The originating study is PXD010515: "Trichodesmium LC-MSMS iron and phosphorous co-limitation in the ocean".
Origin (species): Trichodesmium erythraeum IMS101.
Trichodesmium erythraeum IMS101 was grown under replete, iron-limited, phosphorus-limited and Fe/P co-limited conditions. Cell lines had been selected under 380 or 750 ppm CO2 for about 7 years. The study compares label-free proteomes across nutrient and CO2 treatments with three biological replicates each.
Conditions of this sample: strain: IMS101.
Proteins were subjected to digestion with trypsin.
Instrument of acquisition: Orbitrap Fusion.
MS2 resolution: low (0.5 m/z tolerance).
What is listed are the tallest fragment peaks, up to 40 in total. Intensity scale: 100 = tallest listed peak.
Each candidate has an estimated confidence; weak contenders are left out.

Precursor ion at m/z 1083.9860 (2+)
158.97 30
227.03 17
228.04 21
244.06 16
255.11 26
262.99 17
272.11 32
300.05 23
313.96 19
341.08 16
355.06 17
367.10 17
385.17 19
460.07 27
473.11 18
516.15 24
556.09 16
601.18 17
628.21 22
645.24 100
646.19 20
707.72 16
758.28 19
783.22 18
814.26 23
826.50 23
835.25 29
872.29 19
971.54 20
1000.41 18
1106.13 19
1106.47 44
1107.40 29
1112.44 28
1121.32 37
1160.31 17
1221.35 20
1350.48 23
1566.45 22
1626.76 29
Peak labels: 158.97 is immonium W, 227.03 is b2-H2O, 272.11 is y2, 460.07 is a4, 601.18 is b5, 628.21 is y5-NH3, 645.24 is y5, 646.19 is y5 13C, 758.28 is y6, 872.29 is y7, 1106.47 is y9, 1107.40 is y9 13C, 1221.35 is y10, 1350.48 is y11, 1566.45 is y13
Matches:
#1 DEGWLSEEDFSNIPEFPR (prob. 0.90)
Modified residues: none
Molecular formula: C97H135N23O34
Intensity explained: 46%
Bonds covered: 8 of 17
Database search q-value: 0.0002
From protein: 4-alpha-glucanotransferase (Tery_1296, Q116E8)
Position in protein: 79-96
Protein's organism: Trichodesmium erythraeum
Residues the ladder does not order: D1-L5, S6-E7, F10-S11, P14-F16, P17-R18